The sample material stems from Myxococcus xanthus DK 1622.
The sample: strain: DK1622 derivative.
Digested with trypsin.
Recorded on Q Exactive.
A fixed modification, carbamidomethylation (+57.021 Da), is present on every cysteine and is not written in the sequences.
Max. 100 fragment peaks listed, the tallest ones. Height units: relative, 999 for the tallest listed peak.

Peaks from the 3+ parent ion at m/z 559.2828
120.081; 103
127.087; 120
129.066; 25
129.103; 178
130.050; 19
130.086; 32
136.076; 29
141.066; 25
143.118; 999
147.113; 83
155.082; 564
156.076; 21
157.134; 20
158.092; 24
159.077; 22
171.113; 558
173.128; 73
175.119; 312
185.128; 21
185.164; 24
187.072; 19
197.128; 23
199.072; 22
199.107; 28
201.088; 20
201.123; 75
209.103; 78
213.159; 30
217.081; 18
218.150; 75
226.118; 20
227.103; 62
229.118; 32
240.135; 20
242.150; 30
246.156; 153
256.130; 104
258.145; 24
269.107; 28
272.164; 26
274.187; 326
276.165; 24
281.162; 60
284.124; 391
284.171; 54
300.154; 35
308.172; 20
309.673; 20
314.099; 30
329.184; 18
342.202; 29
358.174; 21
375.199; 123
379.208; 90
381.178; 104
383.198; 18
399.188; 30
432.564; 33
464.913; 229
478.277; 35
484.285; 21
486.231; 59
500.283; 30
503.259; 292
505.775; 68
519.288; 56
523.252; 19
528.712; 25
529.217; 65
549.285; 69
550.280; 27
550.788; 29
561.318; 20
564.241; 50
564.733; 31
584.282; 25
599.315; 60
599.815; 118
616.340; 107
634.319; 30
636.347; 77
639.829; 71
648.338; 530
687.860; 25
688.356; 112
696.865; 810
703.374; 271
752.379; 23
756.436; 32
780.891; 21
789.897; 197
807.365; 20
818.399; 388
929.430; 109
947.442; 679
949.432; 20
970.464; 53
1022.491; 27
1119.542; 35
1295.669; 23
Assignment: PGEPPTSPQERPEVR
Match probability: 99%
Modified residues: none | Formula: C71H114N22O25 | Precursor error: -3.6 ppm | Matched intensity: 40% | Backbone bonds with an ion: 10 of 14 | From protein: DNA-binding protein (MXAN_0228, Q1DFR3) | Location: 81-95 | Species: Myxococcus xanthus | Neutral mass: 1674.827 Da | Order taken from the database: P8-R11, P12-E13
Peak annotations: y1 = 175.119; y2 = 274.187; y4 = 500.283; y8^2+ = 505.775; y9^2+ = 549.285; y10^2+ = 599.815; y11 = 1295.669; y11^2+ = 648.338; y12^2+ = 696.865; y12^3+ = 464.913; y14^2+ = 789.897; b2 = 155.082; b3 = 284.124; b4 = 381.178; y1-NH3 = 158.092; y11-NH3^2+ = 639.829; y12-H2O^2+ = 687.860; y12-NH3^2+ = 688.356; y13-H2O^2+ = 752.379; y14-H2O^2+ = 780.891; a2 = 127.087; a3 = 256.130